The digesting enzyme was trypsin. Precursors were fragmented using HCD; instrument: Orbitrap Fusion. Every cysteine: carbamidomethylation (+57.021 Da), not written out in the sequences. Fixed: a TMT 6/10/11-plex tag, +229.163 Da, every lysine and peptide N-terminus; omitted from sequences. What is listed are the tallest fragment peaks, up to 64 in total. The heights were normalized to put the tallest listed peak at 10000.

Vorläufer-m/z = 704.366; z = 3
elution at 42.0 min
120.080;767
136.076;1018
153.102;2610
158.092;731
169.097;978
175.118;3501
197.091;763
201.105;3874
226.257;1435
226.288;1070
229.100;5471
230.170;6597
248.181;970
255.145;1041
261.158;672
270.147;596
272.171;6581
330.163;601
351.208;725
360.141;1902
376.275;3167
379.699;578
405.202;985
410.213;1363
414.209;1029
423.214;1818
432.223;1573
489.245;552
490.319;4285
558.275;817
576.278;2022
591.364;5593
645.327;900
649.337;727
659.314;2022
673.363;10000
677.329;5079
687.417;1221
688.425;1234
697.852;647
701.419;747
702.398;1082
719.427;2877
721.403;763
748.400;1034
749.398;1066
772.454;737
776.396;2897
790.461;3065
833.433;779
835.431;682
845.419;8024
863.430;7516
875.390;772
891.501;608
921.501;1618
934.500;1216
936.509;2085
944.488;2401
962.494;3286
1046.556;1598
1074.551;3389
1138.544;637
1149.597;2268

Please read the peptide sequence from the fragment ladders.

The 3+ precursor at m/z 704.366 corresponds to a neutral mass of 2110.076 Da.

Here is the y series, read from the C-terminus and starting from water plus a proton (19.018):
y1 376.275: +357.257 = K(+229.16)
y2 490.319: +114.044 = N
y3 591.364: +101.045 = T
y4 719.427: +128.063 = Q
y5 790.461: +71.034 = A
y6 921.501: +131.040 = M
y8 1149.597: +228.096 = a gap that could be D + L/I, or E + V, or M + P, or N + N
How far from the last y ion to MH+? 961.49 = residues not identified by this step

The b-ion series, read from the N-terminus, with a start of 1.007 (one proton):
b2 432.223: +431.216 = a gap that could be D + S, after taking off the terminal +229.16
b3 489.245: +57.022 = G
b4 576.278: +87.033 = S
b5 677.329: +101.051 = T
b6 776.396: +99.067 = V
b7 863.430: +87.034 = S
b8 962.494: +99.064 = V

So far the sequence reads (431.216 Da)GSTVSV(228.096 Da)MAQTNK, with masses in place of the unread parts.

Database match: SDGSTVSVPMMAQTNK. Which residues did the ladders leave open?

431.216 Da is [TMT6plex]-SD, whose residues add up to 431.222.
228.096 Da is PM, whose residues add up to 228.093.
Calculated mass 2110.080 Da; observed 2110.076 Da.

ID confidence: 99%
Fragment ions:
ion	m/z
y1	376.275
y2	490.319
y3	591.364
y4	719.427
y5	790.461
y6	921.501
y8	1149.597
b2	432.223
b3	489.245
b4	576.278
b5	677.329
b6	776.396
b7	863.430
b8	962.494
y4-H2O	701.419
y4-NH3	702.398
y4-H2O^2	351.208
y5-H2O	772.454
b4-H2O	558.275
b5-H2O	659.314
b7-H2O	845.419
b8-H2O	944.488
a5	649.337
a6	748.400
a7	835.431
a8	934.500
PM-CO internal	201.105
PM internal	229.100
PMM internal	360.141
tag ion	230.170